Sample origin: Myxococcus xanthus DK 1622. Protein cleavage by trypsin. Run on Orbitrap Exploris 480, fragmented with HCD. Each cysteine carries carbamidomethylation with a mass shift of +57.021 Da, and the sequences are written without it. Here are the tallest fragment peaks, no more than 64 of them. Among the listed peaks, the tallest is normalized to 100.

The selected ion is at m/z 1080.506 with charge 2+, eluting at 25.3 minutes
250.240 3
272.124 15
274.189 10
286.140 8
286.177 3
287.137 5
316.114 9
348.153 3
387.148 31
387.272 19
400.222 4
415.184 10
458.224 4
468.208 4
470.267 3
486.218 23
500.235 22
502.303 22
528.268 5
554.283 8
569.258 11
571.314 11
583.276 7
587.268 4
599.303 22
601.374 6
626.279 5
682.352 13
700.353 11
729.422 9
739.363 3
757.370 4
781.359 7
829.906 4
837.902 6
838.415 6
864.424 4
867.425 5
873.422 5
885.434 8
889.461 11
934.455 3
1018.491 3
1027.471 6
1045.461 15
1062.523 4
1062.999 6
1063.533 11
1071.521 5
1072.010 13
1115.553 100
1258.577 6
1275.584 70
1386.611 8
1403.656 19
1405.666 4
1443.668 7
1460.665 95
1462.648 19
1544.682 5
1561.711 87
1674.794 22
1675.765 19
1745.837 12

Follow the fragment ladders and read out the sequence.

The neutral mass calculated from the precursor m/z 1080.506 and charge 2+ is 2158.997 Da.

From a start of water plus a proton (19.018), the y ions read from the C-terminal end:
y2 274.189: +255.171 = a gap that may be R + V (this step gives no order)
y3 387.272: +113.083 = L/I
y4 502.303: +115.031 = D
y5 601.374: +99.071 = V
y6 729.422: +128.048 = Q
y7 889.461: +160.039 = C(+57.02)
y8 1018.491: +129.030 = E
y9 1115.553: +97.062 = P
y10 1275.584: +160.031 = C(+57.02)
y11 1403.656: +128.072 = Q
y12 1460.665: +57.009 = G
y13 1561.711: +101.046 = T
y14 1674.794: +113.083 = L/I
y15 1745.837: +71.043 = A
From the final y ion to the full peptide (MH+): 414.17 = residues left unassigned

Series: b; read from: N-terminus; start: a proton (1.007):
b 286.140: +285.133 = a gap that may be E + R, or V + W (this step gives no order)
b 415.184: +129.044 = E
b 486.218: +71.034 = A
b 599.303: +113.085 = L/I
b 700.353: +101.050 = T
b 757.370: +57.017 = G
b 885.434: +128.064 = Q
b 1045.461: +160.027 = C(+57.02)

Combined: [285.133 Da]EALTGQCPECQVDL[255.171 Da]. These steps give only the mass of each gap. Any L could be I.

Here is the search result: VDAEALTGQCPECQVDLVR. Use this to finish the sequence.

Gap 285.133 -> VDA (285.132)
Gap 255.171 -> VR (255.170)
Its calculated mass is 2158.999 Da, and the precursor gives 2158.997.

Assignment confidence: 99%
Labelled peaks: 274.189 -> y2; 387.272 -> y3; 502.303 -> y4; 601.374 -> y5; 729.422 -> y6; 889.461 -> y7; 1018.491 -> y8; 1115.553 -> y9; 1275.584 -> y10; 1403.656 -> y11; 1460.665 -> y12; 1561.711 -> y13; 781.359 -> y13^2; 1674.794 -> y14; 837.902 -> y14^2; 1745.837 -> y15; 873.422 -> y15^2; 286.140 -> b3; 415.184 -> b4; 486.218 -> b5; 599.303 -> b6; 700.353 -> b7; 757.370 -> b8; 885.434 -> b9; 1045.461 -> b10; 1386.611 -> y11-NH3; 1544.682 -> y13-NH3; 864.424 -> y15-H2O^2; 468.208 -> b5-H2O; 739.363 -> b8-H2O; 867.425 -> b9-H2O; 458.224 -> a5; 571.314 -> a6; 272.124 -> internal-AEA; 286.177 -> internal-ALT; 287.137 -> internal-TGQ; 316.114 -> internal-DAE; 400.222 -> internal-LTGQ